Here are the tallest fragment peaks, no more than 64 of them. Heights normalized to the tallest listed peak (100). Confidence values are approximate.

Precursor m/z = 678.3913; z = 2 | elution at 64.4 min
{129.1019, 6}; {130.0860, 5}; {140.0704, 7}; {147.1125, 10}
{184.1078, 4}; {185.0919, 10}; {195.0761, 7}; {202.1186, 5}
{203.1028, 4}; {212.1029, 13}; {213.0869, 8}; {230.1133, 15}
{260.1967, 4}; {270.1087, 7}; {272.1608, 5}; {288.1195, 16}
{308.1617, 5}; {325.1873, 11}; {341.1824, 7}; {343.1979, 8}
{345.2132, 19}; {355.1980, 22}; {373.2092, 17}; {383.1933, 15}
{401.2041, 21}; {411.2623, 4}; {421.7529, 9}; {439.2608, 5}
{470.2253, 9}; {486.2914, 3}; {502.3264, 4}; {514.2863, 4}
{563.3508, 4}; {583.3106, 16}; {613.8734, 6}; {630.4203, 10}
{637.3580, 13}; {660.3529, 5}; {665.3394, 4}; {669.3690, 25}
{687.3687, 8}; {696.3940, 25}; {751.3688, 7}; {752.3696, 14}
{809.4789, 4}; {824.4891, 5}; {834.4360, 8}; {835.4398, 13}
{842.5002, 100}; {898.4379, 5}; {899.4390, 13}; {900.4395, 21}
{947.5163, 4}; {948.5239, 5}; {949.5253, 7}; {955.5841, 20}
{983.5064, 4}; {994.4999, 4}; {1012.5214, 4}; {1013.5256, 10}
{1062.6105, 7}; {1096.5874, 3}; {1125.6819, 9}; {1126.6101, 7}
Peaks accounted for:
mz,ion
147.1125,y1
260.1967,y2
502.3264,y4
630.4203,y5
842.5002,y7
421.7529,y7²⁺
955.5841,y8
1125.6819,y10
563.3508,y10²⁺
613.8734,y11²⁺
288.1195,b3
401.2041,b4
514.2863,b5
983.5064,b9
1096.5874,b10
129.1019,y1-H2O
130.0860,y1-NH3
824.4891,y7-H2O
213.0869,b2-H2O
270.1087,b3-H2O
383.1933,b4-H2O
203.1028,a2
373.2092,a4
486.2914,a5
272.1608,int TGL
341.1824,int PDK
470.2253,int PDKE
583.3106,int PDKEI
696.3940,int PDKEIL
Candidates, best first: {"ETGLIPDKEILK": "99%"}
Modifications: none | Precursor error: -2.0 ppm | Intensity explained: 53% | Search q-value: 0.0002 | Measured neutral mass: 1354.768 Da

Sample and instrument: The origin of the sample is Arabidopsis thaliana. Conditions of this sample: genotype: DCS2 overexpression (YFP tag); treatment: immunoprecipitation bait DCS2 (YFP tag). Protease used: trypsin. Fragmentation by HCD; spectra measured on Orbitrap Fusion.